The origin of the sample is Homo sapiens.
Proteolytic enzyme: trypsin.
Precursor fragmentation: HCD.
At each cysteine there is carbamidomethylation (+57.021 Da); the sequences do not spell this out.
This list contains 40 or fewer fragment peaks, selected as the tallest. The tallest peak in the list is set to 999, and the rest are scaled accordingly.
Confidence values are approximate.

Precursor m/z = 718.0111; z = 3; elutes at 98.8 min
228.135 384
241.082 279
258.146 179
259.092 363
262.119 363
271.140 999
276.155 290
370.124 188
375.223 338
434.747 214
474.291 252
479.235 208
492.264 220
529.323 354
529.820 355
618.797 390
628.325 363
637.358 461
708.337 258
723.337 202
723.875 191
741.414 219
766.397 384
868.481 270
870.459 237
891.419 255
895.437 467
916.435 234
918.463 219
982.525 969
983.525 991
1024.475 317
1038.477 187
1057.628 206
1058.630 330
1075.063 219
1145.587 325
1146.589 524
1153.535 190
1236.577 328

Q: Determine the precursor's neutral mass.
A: In daltons, 2151.011, from (m/z − 1.00728) × 3.

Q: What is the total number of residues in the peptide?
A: Peptide length = 17 residues.

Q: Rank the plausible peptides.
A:
* [+43.0058]-KVEEVLEEEEEEYVVEK, probability 0.99

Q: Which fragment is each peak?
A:
mz,ion
276.155,y2
375.223,y3
474.291,y4
637.358,y5
766.397,y6
895.437,y7
1024.475,y8
1153.535,y9
628.325,b5
741.414,b6
870.459,b7
258.146,y2-H2O

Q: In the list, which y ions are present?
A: y2, y3, y4, y5, y6, y7, y8 and y9.

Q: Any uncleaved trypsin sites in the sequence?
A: The number of missed sites is 1: after K1.

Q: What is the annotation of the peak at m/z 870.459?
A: The peak at m/z 870.459 comes from b7, that is, the first 7 residues (KVEEVLE), charge 1+.

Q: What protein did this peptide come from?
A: Chromobox protein homolog 1 (CBX1, P83916), residues 9 to 25.